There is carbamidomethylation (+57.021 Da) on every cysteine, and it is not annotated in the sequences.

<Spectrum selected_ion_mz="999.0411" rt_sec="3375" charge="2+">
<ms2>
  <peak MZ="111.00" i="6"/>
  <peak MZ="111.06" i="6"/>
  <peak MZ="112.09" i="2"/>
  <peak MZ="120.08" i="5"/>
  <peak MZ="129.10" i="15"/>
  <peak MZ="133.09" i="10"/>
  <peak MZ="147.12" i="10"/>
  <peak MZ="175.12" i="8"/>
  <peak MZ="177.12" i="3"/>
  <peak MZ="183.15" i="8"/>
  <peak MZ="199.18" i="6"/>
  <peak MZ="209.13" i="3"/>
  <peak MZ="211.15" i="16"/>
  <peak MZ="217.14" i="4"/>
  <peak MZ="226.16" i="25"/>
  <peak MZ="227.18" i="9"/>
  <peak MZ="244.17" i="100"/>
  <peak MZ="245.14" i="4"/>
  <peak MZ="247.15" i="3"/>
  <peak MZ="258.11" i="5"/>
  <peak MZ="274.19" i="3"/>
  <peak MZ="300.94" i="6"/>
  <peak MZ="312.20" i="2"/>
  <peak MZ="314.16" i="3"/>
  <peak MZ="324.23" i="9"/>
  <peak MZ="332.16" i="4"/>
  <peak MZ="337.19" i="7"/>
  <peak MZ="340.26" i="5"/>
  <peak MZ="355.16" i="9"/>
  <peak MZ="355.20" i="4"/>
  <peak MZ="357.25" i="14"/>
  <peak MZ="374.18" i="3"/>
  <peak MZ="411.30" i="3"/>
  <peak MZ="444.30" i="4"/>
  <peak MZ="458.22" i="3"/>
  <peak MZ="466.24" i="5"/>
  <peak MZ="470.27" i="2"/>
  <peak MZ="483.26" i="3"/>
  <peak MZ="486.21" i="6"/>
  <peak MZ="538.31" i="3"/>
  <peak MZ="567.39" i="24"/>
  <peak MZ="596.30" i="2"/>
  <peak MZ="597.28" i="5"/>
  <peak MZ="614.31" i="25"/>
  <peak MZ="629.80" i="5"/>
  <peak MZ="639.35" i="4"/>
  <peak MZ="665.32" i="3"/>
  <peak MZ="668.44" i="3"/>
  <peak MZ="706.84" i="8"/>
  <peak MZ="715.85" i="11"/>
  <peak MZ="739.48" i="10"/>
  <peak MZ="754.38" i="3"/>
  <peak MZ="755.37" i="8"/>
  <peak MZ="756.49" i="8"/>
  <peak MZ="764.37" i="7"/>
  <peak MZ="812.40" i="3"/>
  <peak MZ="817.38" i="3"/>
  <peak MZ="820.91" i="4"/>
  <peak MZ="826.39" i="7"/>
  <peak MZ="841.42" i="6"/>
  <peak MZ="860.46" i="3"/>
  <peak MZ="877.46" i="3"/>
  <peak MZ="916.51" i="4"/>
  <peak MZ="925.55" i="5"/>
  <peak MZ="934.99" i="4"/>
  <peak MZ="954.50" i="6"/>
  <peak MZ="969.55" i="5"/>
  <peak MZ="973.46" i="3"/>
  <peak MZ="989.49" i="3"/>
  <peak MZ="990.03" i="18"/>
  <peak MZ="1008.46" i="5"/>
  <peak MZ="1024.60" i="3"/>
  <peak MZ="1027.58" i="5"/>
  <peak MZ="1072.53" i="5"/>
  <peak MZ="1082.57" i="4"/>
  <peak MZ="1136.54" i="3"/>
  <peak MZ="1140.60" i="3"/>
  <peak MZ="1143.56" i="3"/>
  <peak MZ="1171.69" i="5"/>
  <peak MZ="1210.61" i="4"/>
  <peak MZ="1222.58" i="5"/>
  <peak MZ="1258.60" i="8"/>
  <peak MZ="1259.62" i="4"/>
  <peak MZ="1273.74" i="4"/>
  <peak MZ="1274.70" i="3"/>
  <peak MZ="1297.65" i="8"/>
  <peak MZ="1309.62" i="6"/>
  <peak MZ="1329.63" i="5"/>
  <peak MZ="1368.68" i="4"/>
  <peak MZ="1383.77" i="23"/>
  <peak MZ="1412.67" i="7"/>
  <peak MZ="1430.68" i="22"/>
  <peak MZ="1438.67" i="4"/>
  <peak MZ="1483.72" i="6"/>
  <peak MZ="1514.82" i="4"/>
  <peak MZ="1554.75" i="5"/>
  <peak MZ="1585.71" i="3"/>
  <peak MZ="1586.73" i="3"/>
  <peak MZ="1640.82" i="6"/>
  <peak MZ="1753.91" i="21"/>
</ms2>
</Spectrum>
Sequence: KPEQMPDFVADATPLLPK
P(correct): 0.99
Mods: none
Molecular formula: C91H145N21O27S
Precursor mass error: +16.9 ppm
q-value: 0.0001
Species: Brochothrix thermosphacta
Observed mass: 1996.068 Da
Order taken from the database: P6-D7
Identified fragments:
y(2) 244.17
b(2) 226.16
b(5) 614.31
y(5) 567.39
y(13) 1383.77
b(13) 1430.68
b(16) 1753.91
precursor-H2O++ 990.03
internal-PL 211.15
y(1)-H2O 129.10
y(3) 357.25
b(13)++ 715.85
y(1) 147.12
y(7) 739.48
internal-LL 227.18
internal-PLL 324.23
internal-PL-CO 183.15
b(11) 1258.60
b(13)-H2O++ 706.84
b(14)-H2O++ 755.37
b(3)-H2O 337.19
b(7) 826.39
b(14)++ 764.37
b(13)-H2O 1412.67
internal-LL-CO 199.18
b(15) 1640.82
internal-PEQM 486.21
b(5)-NH3 597.28
y(11) 1171.69
internal-EQ 258.11
imm. F 120.08
b(9) 1072.53
y(9) 925.55
b(4)-NH3 466.24
b(11)++ 629.80
b(12) 1329.63
y(14) 1514.82
y(17)++ 934.99
b(15)++ 820.91
b(3) 355.20
b(16)++ 877.46
b(12)++ 665.32
b(10) 1143.56
b(2)-NH3 209.13
internal-FV 247.15
y(6) 668.44
b(15)-NH3++ 812.40
b(8) 973.46
b(4) 483.26
b(5)-H2O 596.30
internal-TPL 312.20
Probable second peptide in the scan: LMSLADASQQLSDSYTLR [z=2] - y(1) 175.12, b(2) 245.14, y(5) 639.35, y(6) 754.38, y(7) 841.42, y(8) 954.50, y(9) 1082.57, y(11) 1297.65, y(13) 1483.72

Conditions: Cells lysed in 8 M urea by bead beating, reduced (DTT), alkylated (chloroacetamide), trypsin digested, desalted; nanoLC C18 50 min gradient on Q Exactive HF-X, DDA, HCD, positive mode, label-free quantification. The sample: material: bacterial cells; medium: meat simulation medium; time: exponential growth phase. The proteins underwent trypsin digestion. The peptide ions were fragmented by HCD; the mass spectrometer was Q Exactive HF-X.